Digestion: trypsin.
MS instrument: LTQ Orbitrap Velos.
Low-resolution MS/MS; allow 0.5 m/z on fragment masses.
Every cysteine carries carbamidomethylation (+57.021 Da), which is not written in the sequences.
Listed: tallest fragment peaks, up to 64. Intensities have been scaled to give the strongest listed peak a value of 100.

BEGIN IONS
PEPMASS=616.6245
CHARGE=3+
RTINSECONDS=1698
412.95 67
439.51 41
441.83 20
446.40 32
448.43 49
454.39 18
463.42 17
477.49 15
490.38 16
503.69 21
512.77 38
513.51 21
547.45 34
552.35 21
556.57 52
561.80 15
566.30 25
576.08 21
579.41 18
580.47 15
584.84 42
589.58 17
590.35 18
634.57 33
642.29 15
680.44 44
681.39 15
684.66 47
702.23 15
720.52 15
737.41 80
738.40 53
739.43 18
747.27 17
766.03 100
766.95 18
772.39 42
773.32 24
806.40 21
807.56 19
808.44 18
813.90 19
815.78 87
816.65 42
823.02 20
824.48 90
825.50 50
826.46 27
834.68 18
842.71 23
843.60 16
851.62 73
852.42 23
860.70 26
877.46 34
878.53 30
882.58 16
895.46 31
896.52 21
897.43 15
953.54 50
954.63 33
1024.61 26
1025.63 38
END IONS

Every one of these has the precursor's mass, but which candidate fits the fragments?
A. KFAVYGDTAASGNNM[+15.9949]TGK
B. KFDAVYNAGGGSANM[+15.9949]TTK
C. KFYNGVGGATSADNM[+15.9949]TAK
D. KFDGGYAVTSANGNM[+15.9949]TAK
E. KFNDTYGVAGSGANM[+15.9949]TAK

Answer: A (KFAVYGDTAASGNNM[+15.9949]TGK). Matching the b and y ions to the spectrum gives 22 for A, 8 for B, 12 for C, 9 for D and 8 for E.

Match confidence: high
Explained peaks: 566.30 = y5, 680.44 = y6, 737.41 = y7, 824.48 = y8, 412.95 = y8^2, 895.46 = y9, 448.43 = y9^2, 702.23 = y14^2, 860.70 = y17^2, 446.40 = b4, 882.58 = b8, 441.83 = b8^2, 953.54 = b9, 477.49 = b9^2, 1024.61 = b10, 512.77 = b10^2, 556.57 = b11^2, 584.84 = b12^2, 772.39 = b15^2, 823.02 = b16^2, 851.62 = b17^2, 806.40 = y8-H2O, 681.39 = y6 isotope, 825.50 = y8 isotope, 896.52 = y9 isotope, 954.63 = b9 isotope